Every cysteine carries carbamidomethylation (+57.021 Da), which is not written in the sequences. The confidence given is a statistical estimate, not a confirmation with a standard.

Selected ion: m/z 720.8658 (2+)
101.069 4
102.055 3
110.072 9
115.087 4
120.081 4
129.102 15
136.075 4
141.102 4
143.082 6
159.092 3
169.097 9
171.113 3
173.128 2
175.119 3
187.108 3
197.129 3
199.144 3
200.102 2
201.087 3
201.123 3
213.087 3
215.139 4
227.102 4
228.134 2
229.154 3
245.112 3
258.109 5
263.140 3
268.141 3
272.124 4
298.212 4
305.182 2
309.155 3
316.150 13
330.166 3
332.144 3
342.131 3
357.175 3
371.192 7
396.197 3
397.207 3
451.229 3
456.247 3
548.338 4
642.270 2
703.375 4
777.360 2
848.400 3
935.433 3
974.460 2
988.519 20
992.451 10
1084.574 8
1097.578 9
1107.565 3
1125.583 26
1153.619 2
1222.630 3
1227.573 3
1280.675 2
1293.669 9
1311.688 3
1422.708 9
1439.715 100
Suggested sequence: [-17.0265]-QRQPPLLGDHPAE, probability 99%
Molecular formula: C63H97N19O20 | Share of listed intensity explained: 28% | Bond coverage: 6 of 12 | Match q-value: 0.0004 | From protein: Heterogeneous nuclear ribonucleoprotein L (Hnrnpl, Q8R081) | Measured neutral mass: 1439.717 Da
Ion assignments: 101.069 Q immonium, 102.055 E immonium, 110.072 H immonium, 201.087 y2-H2O, 268.141 b2, 316.150 y3, 396.197 b3, 988.519 b9, 1097.578 a10, 1107.565 b10-H2O, 1125.583 b10, 1222.630 b11, 1293.669 b12, 1311.688 y12-H2O

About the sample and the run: The sample comes from Mus musculus. The workflow contained no protease digestion step. The instrument in this experiment was Q Exactive.